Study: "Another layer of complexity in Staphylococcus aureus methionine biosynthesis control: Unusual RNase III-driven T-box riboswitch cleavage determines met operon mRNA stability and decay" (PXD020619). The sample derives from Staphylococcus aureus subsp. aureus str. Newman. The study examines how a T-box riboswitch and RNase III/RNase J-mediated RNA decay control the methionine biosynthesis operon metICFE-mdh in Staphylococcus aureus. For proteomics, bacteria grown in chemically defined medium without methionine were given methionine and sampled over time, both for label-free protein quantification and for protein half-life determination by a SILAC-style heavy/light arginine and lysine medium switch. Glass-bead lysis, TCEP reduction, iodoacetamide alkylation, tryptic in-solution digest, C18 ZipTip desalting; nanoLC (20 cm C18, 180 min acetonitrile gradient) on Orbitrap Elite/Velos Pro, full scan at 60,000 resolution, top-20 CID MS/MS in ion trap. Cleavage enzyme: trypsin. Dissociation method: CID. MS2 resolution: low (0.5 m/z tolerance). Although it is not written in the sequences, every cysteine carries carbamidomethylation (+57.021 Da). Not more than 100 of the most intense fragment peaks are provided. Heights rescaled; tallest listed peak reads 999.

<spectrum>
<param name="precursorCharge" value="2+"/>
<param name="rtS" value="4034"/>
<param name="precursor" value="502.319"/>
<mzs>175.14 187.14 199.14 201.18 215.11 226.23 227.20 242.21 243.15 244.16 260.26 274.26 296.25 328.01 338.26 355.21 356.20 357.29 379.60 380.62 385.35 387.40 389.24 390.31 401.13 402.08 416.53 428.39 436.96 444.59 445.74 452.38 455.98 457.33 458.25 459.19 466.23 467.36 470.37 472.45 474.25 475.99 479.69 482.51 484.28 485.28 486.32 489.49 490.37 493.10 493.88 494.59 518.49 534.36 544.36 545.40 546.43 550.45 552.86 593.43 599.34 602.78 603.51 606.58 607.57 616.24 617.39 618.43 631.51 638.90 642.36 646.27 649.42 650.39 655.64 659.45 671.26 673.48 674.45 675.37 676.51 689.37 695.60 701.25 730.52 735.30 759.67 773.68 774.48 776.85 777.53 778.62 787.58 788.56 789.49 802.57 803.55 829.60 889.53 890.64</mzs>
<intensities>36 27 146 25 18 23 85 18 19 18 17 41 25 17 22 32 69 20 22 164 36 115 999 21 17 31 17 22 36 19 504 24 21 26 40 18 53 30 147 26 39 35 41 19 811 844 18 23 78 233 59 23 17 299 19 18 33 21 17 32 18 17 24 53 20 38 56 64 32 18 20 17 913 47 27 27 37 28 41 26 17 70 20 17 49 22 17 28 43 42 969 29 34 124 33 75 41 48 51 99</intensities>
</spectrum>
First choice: ILKDFIVR
Est. probability: 0.99
PTMs: none; Elemental formula: C48H82N12O11; Share of listed intensity explained: 54%; Bonds covered: 7 of 7; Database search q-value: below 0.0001
Marked peaks: {"175.14": "y1", "199.14": "a2", "227.20": "b2", "274.26": "y2", "338.26": "b3-NH3", "387.40": "y3", "389.24": "y6++", "445.74": "y7++", "452.38": "b4-H2O", "470.37": "b4", "493.10": "precursor-H2O++", "534.36": "y4", "617.39": "b5", "649.42": "y5", "650.39": "y5 13C", "730.52": "b6", "777.53": "y6", "778.62": "y6 13C", "829.60": "b7", "890.64": "y7"}